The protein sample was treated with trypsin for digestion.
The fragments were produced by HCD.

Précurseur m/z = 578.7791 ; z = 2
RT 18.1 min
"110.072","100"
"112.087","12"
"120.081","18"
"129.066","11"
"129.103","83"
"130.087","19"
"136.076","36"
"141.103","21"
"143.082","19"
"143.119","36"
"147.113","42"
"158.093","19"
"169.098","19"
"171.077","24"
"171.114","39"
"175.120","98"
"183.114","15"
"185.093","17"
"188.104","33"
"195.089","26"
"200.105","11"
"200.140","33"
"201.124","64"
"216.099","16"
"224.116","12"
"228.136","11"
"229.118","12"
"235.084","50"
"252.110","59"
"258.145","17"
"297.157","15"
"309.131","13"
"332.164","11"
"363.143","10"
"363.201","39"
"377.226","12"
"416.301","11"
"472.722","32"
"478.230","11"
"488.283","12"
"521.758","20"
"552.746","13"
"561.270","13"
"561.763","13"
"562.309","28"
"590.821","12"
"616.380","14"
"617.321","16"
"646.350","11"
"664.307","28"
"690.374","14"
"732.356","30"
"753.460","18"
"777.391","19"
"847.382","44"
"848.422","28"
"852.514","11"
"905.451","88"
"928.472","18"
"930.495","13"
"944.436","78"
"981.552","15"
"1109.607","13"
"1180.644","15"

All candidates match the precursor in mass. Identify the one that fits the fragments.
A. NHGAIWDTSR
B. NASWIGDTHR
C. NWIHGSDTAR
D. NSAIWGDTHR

A
For the b and y ions, the match counts are 10 for A, 2 for B, 2 for C and 2 for D.

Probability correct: 0.99
Ion assignments:
y1	175.120
y3	363.201
y4	478.230
y5	664.307
y6	777.391
y7	848.422
y8	905.451
y9^2+	521.758
b2	252.110
b3	309.131
y1-NH3	158.093
b2-NH3	235.084
b4-NH3	363.143
a2	224.116
immonium H	110.072
immonium R-NH3	112.087
Apparently also in the isolation window: VASPAQAQEVHAELRK/3 at m/z 578.65, with y1 147.113, b2 171.114, b3 258.145, y3 416.301, y5 616.380, y7 852.514, y8 981.552, y9 1109.607, y10 1180.644